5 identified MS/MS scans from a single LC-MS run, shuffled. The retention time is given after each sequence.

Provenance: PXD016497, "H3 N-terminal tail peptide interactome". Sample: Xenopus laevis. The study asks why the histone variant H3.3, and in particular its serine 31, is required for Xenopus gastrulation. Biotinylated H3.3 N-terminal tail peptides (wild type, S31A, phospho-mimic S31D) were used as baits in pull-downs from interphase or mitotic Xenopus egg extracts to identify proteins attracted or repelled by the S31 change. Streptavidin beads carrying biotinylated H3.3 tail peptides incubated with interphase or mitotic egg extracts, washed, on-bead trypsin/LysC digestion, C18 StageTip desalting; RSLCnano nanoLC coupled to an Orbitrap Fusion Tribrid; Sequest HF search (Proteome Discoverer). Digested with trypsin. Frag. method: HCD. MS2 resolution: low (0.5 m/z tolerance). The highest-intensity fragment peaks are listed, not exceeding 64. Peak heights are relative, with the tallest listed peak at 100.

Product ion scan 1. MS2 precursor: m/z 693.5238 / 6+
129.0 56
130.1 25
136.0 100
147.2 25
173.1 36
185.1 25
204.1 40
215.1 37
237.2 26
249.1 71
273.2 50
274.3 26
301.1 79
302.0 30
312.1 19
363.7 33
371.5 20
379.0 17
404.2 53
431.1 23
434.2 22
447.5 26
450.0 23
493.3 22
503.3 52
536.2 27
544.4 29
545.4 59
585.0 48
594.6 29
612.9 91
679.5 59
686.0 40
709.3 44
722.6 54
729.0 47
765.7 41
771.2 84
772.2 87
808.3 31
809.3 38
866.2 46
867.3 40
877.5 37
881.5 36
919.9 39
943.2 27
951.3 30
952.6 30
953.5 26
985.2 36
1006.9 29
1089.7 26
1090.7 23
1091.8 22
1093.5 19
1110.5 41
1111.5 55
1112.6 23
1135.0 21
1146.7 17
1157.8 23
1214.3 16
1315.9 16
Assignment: HYFIEVNSRLQVEHTVTEEITDVDLVHAQIHVAEGK (confident)
Peak assignments:
147.2: y1
204.1: y2
404.2: y4
503.3: y5
881.5: y8
952.6: y9
1089.7: y10
545.4: y10++
301.1: b2
1146.7: b9
808.3: b13++
809.3: b20+++
129.0: y1-H2O
273.2: a2
136.0: Imm-Y
tR = 89.1 min

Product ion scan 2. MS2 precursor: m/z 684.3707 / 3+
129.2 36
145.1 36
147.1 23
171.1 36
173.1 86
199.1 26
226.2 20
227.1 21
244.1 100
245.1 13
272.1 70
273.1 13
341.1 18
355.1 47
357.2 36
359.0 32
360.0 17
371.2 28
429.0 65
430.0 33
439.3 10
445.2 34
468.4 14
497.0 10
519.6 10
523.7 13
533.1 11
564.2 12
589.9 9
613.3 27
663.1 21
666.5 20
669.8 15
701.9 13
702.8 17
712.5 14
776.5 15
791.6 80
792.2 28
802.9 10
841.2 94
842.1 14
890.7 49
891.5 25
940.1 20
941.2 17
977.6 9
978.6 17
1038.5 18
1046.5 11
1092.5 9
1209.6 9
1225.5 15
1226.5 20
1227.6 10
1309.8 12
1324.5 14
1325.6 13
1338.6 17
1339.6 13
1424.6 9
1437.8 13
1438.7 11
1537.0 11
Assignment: TAVVVGCITDDVRIHDIPK (confident)
Peak assignments:
147.1: y1
244.1: y2
357.2: y3
977.6: y8
1092.5: y9
791.6: y14++
841.2: y15++
890.7: y16++
940.1: y17++
173.1: b2
272.1: b3
371.2: b4
226.2: y2-H2O
227.1: y2-NH3
145.1: a2
tR = 55.8 min

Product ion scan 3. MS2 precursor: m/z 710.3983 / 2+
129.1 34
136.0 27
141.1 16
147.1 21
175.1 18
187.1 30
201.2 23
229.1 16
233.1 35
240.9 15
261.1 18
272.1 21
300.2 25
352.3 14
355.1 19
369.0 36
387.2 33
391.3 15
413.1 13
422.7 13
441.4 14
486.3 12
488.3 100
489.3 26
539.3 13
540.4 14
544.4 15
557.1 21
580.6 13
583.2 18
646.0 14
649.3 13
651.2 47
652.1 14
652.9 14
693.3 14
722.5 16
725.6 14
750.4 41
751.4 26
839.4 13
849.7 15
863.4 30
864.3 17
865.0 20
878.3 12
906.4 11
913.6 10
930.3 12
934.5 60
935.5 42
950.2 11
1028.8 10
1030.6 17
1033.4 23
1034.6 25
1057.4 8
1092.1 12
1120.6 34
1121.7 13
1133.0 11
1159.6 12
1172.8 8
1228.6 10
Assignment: ADLSVAIVYPLMK (confident)
Peak assignments:
147.1: y1
391.3: y3
488.3: y4
651.2: y5
750.4: y6
863.4: y7
934.5: y8
1120.6: y10
187.1: b2
300.2: b3
387.2: b4
486.3: b5
557.1: b6
129.1: y1-H2O
369.0: b4-H2O
539.3: b6-H2O
272.1: a3
136.0: Imm-Y
489.3: y4 isotope
652.1: y5 isotope
864.3: y7 isotope
935.5: y8 isotope
1121.7: y10 isotope
tR = 89.8 min

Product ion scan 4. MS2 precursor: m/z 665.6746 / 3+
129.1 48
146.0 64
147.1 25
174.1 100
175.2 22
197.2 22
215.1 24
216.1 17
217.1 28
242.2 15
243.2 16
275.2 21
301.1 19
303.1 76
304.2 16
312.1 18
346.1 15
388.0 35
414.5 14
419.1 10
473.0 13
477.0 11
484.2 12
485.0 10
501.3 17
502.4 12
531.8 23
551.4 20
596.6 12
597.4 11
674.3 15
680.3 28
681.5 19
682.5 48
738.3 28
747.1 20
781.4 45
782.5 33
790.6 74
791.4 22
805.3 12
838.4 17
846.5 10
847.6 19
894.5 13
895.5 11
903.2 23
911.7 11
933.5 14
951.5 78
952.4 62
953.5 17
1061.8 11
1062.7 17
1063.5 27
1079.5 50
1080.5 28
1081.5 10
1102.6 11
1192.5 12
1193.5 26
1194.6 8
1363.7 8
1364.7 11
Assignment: (ac)-MELSEGNLQGLTEYLKK (confident)
Peak assignments:
275.2: y2
680.3: y5
781.4: y6
894.5: y7
951.5: y8
1079.5: y9
1192.5: y10
1363.7: y12
682.5: y12++
747.1: y13++
790.6: y14++
911.7: y16++
174.1: b1
303.1: b2
129.1: y1-H2O
146.0: a1
388.0: a3 or y3
551.4: y4 or b10++
1080.5: y9 isotope
tR = 94.6 min

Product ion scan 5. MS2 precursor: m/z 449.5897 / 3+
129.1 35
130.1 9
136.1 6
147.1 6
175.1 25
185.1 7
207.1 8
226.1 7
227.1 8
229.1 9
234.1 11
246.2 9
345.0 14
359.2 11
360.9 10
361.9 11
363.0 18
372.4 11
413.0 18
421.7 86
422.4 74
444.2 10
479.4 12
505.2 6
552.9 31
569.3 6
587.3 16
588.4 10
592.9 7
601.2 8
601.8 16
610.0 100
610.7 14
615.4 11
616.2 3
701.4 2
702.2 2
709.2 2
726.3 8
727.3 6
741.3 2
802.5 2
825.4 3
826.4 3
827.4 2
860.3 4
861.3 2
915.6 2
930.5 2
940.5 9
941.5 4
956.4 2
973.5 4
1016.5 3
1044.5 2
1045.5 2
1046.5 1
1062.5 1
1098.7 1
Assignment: KNFDVREVIAR (confident)
Peak assignments:
175.1: y1
246.2: y2
359.2: y3
587.3: y5
421.7: y7++
479.4: y8++
552.9: y9++
610.0: y10++
505.2: b4
229.1: y2-NH3
569.3: y5-H2O
726.3: y6-NH3
825.4: y7-NH3
413.0: y7-H2O++
940.5: y8-NH3
226.1: b2-NH3
941.5: y8-NH3 isotope
tR = 20.8 min